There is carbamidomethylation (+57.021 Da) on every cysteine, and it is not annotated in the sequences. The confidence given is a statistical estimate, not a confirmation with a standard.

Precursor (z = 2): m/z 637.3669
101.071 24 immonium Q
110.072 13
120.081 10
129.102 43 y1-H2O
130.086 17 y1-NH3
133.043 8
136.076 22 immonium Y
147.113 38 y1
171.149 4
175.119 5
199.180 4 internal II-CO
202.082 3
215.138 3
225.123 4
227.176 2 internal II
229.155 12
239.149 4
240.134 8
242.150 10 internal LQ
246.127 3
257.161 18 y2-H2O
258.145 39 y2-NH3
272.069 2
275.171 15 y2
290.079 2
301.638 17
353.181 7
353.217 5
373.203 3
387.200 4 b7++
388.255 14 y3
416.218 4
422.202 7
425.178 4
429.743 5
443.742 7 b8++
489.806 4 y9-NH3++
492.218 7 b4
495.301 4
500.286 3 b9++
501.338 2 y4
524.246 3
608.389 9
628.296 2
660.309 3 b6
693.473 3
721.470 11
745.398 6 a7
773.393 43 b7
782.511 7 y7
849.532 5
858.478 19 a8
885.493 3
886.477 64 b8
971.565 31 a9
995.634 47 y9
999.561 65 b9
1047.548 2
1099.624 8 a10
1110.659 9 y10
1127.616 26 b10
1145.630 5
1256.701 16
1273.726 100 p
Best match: YN(deam)GRPAIILQK
Estimated confidence: 0.99
PTMs: deamidation on N2
Mass error: +0.2 ppm
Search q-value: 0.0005
Residues the ladder does not order: G3-R4, P5-A6

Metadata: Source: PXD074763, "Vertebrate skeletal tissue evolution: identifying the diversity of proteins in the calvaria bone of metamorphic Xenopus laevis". The material is from Xenopus laevis. Conditions of this sample: material: calvaria bone (frontoparietal); time: stage NF60 (metamorphic tadpole). Enzyme used for proteolysis: trypsin. Recorded on Q Exactive HF-X. Charge deconvolution was applied to those fragments whose charge was readable.